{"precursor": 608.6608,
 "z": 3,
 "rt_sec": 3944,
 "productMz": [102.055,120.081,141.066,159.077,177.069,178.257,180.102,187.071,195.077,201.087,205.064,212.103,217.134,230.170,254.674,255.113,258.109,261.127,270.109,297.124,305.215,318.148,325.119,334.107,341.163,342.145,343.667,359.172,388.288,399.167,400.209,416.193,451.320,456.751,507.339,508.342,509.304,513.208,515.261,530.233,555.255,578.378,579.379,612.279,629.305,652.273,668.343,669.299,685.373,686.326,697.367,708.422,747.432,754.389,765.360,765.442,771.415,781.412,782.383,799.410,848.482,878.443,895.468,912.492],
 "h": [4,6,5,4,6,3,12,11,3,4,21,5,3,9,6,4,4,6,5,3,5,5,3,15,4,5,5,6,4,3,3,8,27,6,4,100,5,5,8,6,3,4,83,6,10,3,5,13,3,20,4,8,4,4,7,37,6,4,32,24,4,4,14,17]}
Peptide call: NPFGNVGLLM[+15.9949]GEAGK[+304.2071]
Probability: 99%
Error: +1.8 ppm | Matched intensity: 83% | Bond coverage: 13 of 14 | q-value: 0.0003 | Protein match: Very long-chain specific acyl-CoA dehydrogenase, mitochondrial (Acadvl, P50544) | Residues the ladder does not order: N1-P2
Ions assigned: 102.055 (immonium E), 120.081 (immonium F), 159.077 (internal GE-CO), 177.069 (internal M[+15.9949]G-CO), 187.071 (internal GE), 195.077 (b2-NH3), 201.087 (internal EA), 205.064 (internal M[+15.9949]G), 212.103 (b2), 254.674 (y2++), 258.109 (internal GEA), 261.127 (internal LM[+15.9949]), 305.215 (whole tag), 318.148 (internal LM[+15.9949]G), 334.107 (internal M[+15.9949]GE), 341.163 (b3-H2O), 342.145 (b3-NH3), 359.172 (b3), 399.167 (b4-NH3), 416.193 (b4), 451.320 (y1), 508.342 (y2), 513.208 (b5-NH3), 515.261 (internal PFGNV), 530.233 (b5), 579.379 (y3), 612.279 (b6-NH3), 629.305 (b6), 669.299 (b7-NH3), 686.326 (b7), 708.422 (y4), 747.432 (y5-H2O), 765.442 (y5), 771.415 (a8), 782.383 (b8-NH3), 799.410 (b8), 848.482 (y6-CH4SO), 895.468 (b9-NH3), 912.492 (b9)

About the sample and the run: Organism: Mus musculus. Recorded for this sample: material: heart. The proteins had been digested by trypsin. Peptides were fragmented with HCD and the spectra were recorded on Orbitrap Fusion Lumos.